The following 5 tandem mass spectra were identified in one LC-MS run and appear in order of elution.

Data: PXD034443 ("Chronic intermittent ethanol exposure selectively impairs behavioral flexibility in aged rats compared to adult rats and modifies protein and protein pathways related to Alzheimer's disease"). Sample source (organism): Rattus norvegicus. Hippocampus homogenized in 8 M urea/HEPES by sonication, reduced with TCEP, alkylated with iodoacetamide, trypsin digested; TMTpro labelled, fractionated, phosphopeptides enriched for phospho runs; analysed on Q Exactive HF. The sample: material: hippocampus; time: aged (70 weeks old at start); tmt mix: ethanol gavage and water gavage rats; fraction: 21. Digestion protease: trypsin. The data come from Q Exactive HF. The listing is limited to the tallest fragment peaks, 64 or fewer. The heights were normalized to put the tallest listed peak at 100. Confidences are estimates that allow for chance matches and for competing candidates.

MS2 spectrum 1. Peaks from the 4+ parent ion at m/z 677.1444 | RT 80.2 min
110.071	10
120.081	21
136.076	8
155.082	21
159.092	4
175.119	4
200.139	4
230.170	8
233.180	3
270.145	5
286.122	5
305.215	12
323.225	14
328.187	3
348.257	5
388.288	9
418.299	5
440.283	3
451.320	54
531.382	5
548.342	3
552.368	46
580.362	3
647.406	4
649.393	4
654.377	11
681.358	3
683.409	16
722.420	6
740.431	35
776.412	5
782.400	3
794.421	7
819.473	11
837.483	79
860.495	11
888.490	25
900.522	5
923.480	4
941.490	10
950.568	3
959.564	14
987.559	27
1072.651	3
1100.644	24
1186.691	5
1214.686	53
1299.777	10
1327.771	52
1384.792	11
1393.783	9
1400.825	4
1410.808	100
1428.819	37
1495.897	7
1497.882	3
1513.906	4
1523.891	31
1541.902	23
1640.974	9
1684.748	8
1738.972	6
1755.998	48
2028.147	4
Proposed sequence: [TMTpro]-VYSPHVLNLTLVDLPGMTK[TMTpro] [99%]
Peaks accounted for: 451.320 [y1 +K[TMTpro]] | 552.368 [y2 +T] | 683.409 [y3 +M] | 740.431 [y4 +G] | 837.483 [y5 +P] | 950.568 [y6 +L] | 654.377 [b3 +[TMTpro]-VYS] | 888.490 [b5 +PH] | 987.559 [b6 +V] | 1100.644 [b7 +L] | 1214.686 [b8 +N] | 1327.771 [b9 +L] | 1428.819 [b10 +T] | 1541.902 [b11 +L] | 1640.974 [b12 +V] | 1755.998 [b13 +D] | 722.420 [y4-H2O] | 819.473 [y5-H2O] | 1410.808 [b10-H2O] | 1523.891 [b11-H2O] | 1738.972 [b13-NH3] | 860.495 [a5] | 959.564 [a6] | 1072.651 [a7] | 1186.691 [a8] | 1299.777 [a9] | 1400.825 [a10] | 1513.906 [a11] | 155.082 [internal PG] | 286.122 [internal PGM] | 328.187 [internal LVD] | 110.071 [imm. H] | 136.076 [imm. Y] | 305.215 [whole tag]

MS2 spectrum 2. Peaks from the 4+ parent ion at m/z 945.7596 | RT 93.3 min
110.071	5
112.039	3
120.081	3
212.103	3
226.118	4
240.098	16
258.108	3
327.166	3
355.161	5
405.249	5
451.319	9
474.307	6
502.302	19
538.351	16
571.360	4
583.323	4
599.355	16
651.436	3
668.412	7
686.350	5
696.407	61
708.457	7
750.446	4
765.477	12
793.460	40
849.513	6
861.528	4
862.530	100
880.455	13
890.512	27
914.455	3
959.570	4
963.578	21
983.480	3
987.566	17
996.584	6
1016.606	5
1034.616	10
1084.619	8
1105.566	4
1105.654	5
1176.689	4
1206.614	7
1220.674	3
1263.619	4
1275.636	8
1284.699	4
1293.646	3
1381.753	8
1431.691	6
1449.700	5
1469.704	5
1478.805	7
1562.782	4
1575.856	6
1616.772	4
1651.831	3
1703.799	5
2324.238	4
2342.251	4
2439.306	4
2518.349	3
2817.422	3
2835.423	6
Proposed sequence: [Acetyl]-SQPPPPPPLPPPPPPPEAPQTSSSLAAAATPGGLSK[TMTpro] [90%]
Peaks accounted for: 451.319 [y1 +K[TMTpro]] | 538.351 [y2 +S] | 651.436 [y3 +L] | 708.457 [y4 +G] | 765.477 [y5 +G] | 862.530 [y6 +P] | 963.578 [y7 +T] | 1034.616 [y8 +A] | 1105.654 [y9 +A] | 1176.689 [y10 +A] | 2342.251 [y22] | 2439.306 [y23 +P] | 258.108 [b2 +[Acetyl]-SQ] | 355.161 [b3 +P] | 2817.422 [b29] | 1016.606 [y8-H2O] | 2324.238 [y22-H2O] | 2518.349 [y24-H2O] | 240.098 [b2-H2O] | 327.166 [a3] | 212.103 [internal PGG] | 405.249 [internal PPPL] | 502.302 [internal PPPPL] | 583.323 [internal PPPPPP] | 599.355 [internal PPPPPL]

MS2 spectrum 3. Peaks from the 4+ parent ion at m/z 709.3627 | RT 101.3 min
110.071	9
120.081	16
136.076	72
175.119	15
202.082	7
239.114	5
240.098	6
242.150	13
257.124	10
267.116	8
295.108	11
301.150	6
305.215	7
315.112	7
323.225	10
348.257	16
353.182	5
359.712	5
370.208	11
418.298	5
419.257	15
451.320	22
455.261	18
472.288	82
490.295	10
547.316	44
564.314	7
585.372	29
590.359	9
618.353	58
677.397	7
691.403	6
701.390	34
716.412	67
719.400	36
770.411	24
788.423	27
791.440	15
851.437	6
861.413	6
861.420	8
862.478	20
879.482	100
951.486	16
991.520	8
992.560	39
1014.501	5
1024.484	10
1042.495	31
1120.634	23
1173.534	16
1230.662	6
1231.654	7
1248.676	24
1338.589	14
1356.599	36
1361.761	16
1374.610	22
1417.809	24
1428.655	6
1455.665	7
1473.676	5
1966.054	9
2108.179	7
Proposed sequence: [TMTpro]-NAGATC[Carbamidomethyl]YMNSVIQQLYMIPSIR [99%]
Peaks accounted for: 175.119 [y1 +R] | 472.288 [y4 +PSI] | 585.372 [y5 +I] | 716.412 [y6 +M] | 879.482 [y7 +Y] | 992.560 [y8 +L] | 1248.676 [y10 +QQ] | 1361.761 [y11 +I] | 419.257 [b1 +[TMTpro]-N] | 490.295 [b2 +A] | 547.316 [b3 +G] | 618.353 [b4 +A] | 719.400 [b5 +T] | 1042.495 [b7 +C[Carbamidomethyl]Y] | 1173.534 [b8 +M] | 1374.610 [b10 +NS] | 1473.676 [b11 +V] | 455.261 [y4-NH3] | 1230.662 [y10-H2O] | 1231.654 [y10-NH3] | 701.390 [b5-H2O] | 861.420 [b6-H2O] | 1024.484 [b7-H2O] | 1356.599 [b10-H2O] | 1455.665 [b11-H2O] | 590.359 [a4] | 691.403 [a5] | 1014.501 [a7] | 202.082 [internal NS] | 242.150 [internal IQ] | 257.124 [internal QQ] | 301.150 [internal NSV] | 370.208 [internal IQQ] | 136.076 [imm. Y] | 305.215 [whole tag]

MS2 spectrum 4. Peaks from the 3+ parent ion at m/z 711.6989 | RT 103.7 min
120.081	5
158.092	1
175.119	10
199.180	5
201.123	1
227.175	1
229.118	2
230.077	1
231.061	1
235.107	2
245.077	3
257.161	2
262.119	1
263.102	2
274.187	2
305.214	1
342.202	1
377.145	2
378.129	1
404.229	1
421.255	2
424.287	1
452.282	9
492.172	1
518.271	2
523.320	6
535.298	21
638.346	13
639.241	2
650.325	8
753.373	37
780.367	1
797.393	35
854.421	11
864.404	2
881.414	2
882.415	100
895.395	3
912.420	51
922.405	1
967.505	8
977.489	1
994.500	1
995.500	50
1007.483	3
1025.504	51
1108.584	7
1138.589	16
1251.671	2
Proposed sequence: [TMTpro]-FADDELIIDFDNFVR [99%]
Peaks accounted for: 175.119 [y1 +R] | 274.187 [y2 +V] | 421.255 [y3 +F] | 535.298 [y4 +N] | 650.325 [y5 +D] | 797.393 [y6 +F] | 912.420 [y7 +D] | 1025.504 [y8 +I] | 1138.589 [y9 +I] | 1251.671 [y10 +L] | 452.282 [b1 +[TMTpro]-F] | 523.320 [b2 +A] | 638.346 [b3 +D] | 753.373 [b4 +D] | 882.415 [b5 +E] | 995.500 [b6 +L] | 1108.584 [b7 +I] | 158.092 [y1-NH3] | 257.161 [y2-NH3] | 404.229 [y3-NH3] | 518.271 [y4-NH3] | 780.367 [y6-NH3] | 895.395 [y7-NH3] | 864.404 [b5-H2O] | 977.489 [b6-H2O] | 424.287 [a1] | 854.421 [a5] | 967.505 [a6] | 199.180 [internal LI-CO] | 201.123 [internal ID-CO] | 227.175 [internal LI] | 229.118 [internal ID] | 230.077 [internal DN] | 231.061 [internal DD] | 235.107 [internal DF-CO] | 245.077 [internal DE] | 262.119 [internal NF] | 263.102 [internal DF] | 342.202 [internal IID] | 377.145 [internal FDN] | 378.129 [internal DFD] | 492.172 [internal DFDN] | 120.081 [imm. F] | 305.214 [whole tag]

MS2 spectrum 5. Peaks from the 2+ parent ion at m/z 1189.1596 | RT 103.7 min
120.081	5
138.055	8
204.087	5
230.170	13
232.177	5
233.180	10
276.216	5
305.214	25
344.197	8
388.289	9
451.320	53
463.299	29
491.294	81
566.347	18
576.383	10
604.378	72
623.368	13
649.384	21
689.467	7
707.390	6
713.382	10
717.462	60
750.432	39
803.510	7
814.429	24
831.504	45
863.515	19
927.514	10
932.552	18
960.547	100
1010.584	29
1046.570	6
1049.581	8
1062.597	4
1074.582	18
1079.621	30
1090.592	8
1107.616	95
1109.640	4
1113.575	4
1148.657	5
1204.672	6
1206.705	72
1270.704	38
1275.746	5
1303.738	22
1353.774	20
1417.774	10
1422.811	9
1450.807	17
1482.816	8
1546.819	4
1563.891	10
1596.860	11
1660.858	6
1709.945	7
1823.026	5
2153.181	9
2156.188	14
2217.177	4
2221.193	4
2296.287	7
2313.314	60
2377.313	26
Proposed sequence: [TMTpro]-WLLNEFPVFITM[Oxidation]DK[TMTpro] [99%]
Peaks accounted for: 451.320 [y1 +K[TMTpro]] | 566.347 [y2 +D] | 713.382 [y3 +M[Oxidation]] | 814.429 [y4 +T] | 927.514 [y5 +I] | 1074.582 [y6 +F] | 1270.704 [y8 +PV] | 1417.774 [y9 +F] | 1546.819 [y10 +E] | 1660.858 [y11 +N] | 491.294 [b1 +[TMTpro]-W] | 604.378 [b2 +L] | 717.462 [b3 +L] | 831.504 [b4 +N] | 960.547 [b5 +E] | 1107.616 [b6 +F] | 1204.672 [b7 +P] | 1303.738 [b8 +V] | 1450.807 [b9 +F] | 1563.891 [b10 +I] | 649.384 [y3-CH4SO] | 750.432 [y4-CH4SO] | 863.515 [y5-CH4SO] | 1010.584 [y6-CH4SO] | 1206.705 [y8-CH4SO] | 1353.774 [y9-CH4SO] | 1482.816 [y10-CH4SO] | 1596.860 [y11-CH4SO] | 1709.945 [y12-CH4SO] | 1823.026 [y13-CH4SO] | 1090.592 [b6-NH3] | 463.299 [a1] | 576.383 [a2] | 689.467 [a3] | 803.510 [a4] | 932.552 [a5] | 1079.621 [a6] | 1275.746 [a8] | 1422.811 [a9] | 2377.313 [precursor] | 344.197 [internal FPV] | 120.081 [imm. F] | 305.214 [whole tag]